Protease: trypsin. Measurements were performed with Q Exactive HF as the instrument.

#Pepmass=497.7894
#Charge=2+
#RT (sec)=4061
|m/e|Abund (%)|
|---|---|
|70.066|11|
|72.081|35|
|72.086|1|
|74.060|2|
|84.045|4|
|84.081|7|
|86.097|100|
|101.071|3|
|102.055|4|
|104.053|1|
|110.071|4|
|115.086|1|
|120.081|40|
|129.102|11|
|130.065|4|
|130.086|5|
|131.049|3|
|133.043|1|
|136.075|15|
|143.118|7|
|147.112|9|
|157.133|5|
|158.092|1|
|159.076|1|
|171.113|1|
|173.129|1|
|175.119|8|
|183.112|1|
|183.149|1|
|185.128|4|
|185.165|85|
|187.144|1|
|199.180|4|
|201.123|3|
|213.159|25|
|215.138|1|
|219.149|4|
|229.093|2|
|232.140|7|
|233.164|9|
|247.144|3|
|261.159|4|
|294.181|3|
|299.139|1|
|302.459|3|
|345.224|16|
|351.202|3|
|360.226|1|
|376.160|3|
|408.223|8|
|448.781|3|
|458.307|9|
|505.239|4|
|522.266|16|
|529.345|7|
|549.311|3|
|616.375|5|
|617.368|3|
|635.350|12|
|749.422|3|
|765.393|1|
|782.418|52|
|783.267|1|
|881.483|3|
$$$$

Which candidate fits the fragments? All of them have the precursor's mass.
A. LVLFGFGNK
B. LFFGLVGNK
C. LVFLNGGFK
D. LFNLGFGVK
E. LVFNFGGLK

C, sequence LVFLNGGFK.

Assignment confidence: near certain
Peak annotations: 147.112 y1 +K | 294.181 y2 +F | 351.202 y3 +G | 408.223 y4 +G | 522.266 y5 +N | 635.350 y6 +L | 782.418 y7 +F | 881.483 y8 +V | 213.159 b2 +LV | 360.226 b3 +F | 129.102 y1-H2O | 130.086 y1-NH3 | 505.239 y5-NH3 | 765.393 y7-NH3 | 185.165 a2 | 219.149 internal VF-CO | 229.093 internal NGG | 233.164 internal FL-CO | 247.144 internal VF | 261.159 internal FL | 376.160 internal NGGF | 72.081 imm(V) | 84.081 imm(K-NH3) | 86.097 imm(L/I) | 120.081 imm(F)